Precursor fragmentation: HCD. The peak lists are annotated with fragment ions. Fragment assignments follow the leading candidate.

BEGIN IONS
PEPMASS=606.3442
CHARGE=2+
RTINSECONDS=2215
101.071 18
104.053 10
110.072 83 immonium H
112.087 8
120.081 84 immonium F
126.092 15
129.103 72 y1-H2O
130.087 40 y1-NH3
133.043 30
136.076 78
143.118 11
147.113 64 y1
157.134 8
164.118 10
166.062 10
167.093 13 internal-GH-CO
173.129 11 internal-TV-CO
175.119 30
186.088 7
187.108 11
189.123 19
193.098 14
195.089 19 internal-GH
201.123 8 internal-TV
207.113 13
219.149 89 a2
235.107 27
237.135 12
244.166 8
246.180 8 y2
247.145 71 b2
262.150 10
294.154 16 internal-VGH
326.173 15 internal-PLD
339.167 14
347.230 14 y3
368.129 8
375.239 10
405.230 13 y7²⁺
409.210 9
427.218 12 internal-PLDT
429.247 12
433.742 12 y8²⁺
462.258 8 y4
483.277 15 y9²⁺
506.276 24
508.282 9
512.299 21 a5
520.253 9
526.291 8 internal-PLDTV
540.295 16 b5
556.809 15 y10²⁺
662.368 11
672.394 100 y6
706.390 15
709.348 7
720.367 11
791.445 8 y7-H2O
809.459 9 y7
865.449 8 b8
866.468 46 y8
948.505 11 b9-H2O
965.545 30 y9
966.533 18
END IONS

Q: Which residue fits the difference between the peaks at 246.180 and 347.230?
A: The observed gap, 101.050, agrees with the residue mass of threonine (T), 101.048.

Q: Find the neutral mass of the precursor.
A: Result 1210.674 Da; calc: (m/z − 1.00728) × 2.

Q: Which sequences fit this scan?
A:
#1 VFVGHPLDTVK | 99%

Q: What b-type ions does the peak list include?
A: b2, b5 and b8.

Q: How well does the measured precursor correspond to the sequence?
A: The calculated m/z is 606.3428, so the error is +2.3 ppm.

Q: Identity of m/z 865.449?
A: For m/z 865.449, the assignment is b8: the first 8 residues (VFVGHPLD), charge 1+.